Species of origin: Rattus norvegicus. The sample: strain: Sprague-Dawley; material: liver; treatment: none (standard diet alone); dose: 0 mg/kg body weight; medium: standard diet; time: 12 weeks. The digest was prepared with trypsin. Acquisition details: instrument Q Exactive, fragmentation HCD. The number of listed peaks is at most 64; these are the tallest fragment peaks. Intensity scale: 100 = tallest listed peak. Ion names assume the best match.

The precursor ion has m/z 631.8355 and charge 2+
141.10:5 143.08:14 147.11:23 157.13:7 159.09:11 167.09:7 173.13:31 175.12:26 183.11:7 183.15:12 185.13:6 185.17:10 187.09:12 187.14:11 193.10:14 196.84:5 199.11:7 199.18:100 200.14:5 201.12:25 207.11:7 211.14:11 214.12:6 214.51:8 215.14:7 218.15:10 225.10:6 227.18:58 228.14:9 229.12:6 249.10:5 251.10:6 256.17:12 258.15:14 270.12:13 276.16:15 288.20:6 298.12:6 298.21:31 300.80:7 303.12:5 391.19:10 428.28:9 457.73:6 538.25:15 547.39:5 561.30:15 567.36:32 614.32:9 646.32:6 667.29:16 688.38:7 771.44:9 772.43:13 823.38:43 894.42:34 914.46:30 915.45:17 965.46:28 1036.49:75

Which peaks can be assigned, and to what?
mz,ion
147.11,y1
276.16,y2
391.19,y3
538.25,y4
667.29,y5
823.38,y7
894.42,y8
965.46,y9
1036.49,y10
227.18,b2
298.21,b3
258.15,y2-18
199.18,a2
143.08,internal AA
157.13,internal LA-28
185.13,internal LA
201.12,internal VE-28
214.12,internal AAA
228.14,internal AGV
229.12,internal VE
256.17,internal LAA

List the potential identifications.
LLAAAGVEFDEK
Probability correct: 99%

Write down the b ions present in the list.
b2 and b3.